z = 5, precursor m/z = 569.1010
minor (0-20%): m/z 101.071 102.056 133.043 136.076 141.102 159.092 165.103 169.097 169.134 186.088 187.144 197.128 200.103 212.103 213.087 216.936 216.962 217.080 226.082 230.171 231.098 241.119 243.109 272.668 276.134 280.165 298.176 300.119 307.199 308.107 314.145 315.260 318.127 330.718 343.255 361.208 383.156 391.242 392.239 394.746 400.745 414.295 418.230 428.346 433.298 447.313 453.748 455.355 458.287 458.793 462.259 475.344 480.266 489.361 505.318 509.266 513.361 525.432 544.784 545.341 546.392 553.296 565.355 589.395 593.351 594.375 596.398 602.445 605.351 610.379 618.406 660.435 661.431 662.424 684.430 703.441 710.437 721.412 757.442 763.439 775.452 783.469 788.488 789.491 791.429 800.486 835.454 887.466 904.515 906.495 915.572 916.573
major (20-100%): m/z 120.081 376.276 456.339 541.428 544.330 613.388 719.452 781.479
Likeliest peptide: [TMT6plex]-YSIQNAQAAFC[Carbamidomethyl]FSETIPAPT[Dehydrated]GK[TMT6plex] (low)
Precursor neutral mass: 2840.469 Da
Fragment ions:
101.071	imm. Q
102.056	imm. E
120.081	imm. F
133.043	imm. C(cam)
136.076	imm. Y
230.171	whole tag
307.199	y4++
314.145	int. QNA
376.276	y1
391.242	y6++
433.298	y2
462.259	b2-H2O
480.266	b2
565.355	a3
593.351	b3
613.388	y4
684.430	y5
721.412	b4
781.479	y6
835.454	b5
906.495	b6

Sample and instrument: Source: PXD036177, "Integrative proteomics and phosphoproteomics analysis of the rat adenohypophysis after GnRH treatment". Sample from Rattus norvegicus. Sample conditions: material: adenohypophysis; multiplexed conditions: negative control and GnRH (gonadorelin) treated. Digestion enzyme: trypsin. Recorded with HCD fragmentation (instrument: Q Exactive HF).